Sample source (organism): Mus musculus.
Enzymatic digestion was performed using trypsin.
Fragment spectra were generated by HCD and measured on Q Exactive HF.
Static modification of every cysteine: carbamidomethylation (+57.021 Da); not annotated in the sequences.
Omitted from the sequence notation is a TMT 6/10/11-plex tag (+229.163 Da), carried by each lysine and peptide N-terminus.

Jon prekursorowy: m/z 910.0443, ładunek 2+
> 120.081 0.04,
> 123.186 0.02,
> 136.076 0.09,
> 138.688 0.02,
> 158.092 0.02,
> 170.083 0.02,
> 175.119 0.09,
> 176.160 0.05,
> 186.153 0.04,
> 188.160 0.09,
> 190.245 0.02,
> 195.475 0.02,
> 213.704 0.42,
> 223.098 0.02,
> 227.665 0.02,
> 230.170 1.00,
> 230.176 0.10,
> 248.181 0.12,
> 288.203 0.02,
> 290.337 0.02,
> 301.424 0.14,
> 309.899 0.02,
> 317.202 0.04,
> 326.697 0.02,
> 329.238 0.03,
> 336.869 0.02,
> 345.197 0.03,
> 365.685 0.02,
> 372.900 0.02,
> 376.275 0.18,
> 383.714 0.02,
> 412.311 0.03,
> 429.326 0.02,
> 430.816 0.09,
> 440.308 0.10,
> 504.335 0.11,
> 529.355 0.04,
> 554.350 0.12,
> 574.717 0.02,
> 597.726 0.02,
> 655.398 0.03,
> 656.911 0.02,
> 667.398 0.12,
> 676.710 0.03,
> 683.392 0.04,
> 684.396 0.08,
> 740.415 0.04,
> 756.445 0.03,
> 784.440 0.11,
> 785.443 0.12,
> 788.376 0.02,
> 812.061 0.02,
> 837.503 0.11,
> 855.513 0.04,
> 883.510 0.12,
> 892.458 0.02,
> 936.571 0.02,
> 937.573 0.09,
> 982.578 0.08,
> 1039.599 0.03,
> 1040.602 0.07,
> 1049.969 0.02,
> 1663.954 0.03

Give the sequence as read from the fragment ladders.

Taking the precursor at m/z 910.0443 with its charge of 2+, we get a neutral mass of 1818.074 Da.

From a start of water plus a proton (19.018), the y ions read from the C-terminal end:
y1 376.275: +357.257 = K(+229.16)
y2 504.335: +128.060 = Q
y3 667.398: +163.063 = Y
y5 837.503: +170.105 = possibly A + V, or G + L/I
y6 936.571: +99.068 = V
End of the y ladder to MH+: 882.51 = a gap, not read here

b series, reading in from the N-terminus, initial value a proton (1.007):
b2 440.308: +439.301 = possibly L/I + P, after taking off the terminal +229.16
b3 554.350: +114.042 = N
b4 683.392: +129.042 = E
b5 784.440: +101.048 = T
b6 883.510: +99.070 = V
b7 982.578: +99.068 = V
b8 1039.599: +57.021 = G

The complement of y 667.398 lies 113.09 from b 1039.599: L/I

These steps get as far as (439.301 Da)NETVVGLYQK, leaving the gaps open. I and L are not distinguished.

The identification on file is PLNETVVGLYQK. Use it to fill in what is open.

[+229.1629]-PL accounts for the 439.301 gap (calc. 439.300).
Peptide mass: 1818.066 Da (calculated).

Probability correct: 0.99
Peak annotations: whole tag (230.170) | y1 (376.275) | b3 (554.350) | b6 (883.510) | y3 (667.398) | y5 (837.503) | b5 (784.440) | y2 (504.335) | b2 (440.308) | immonium Y (136.076) | b7 (982.578) | b4 (683.392) | a6 (855.513) | a5 (756.445) | a2 (412.311) | b8 (1039.599) | a4 (655.398) | y6 (936.571)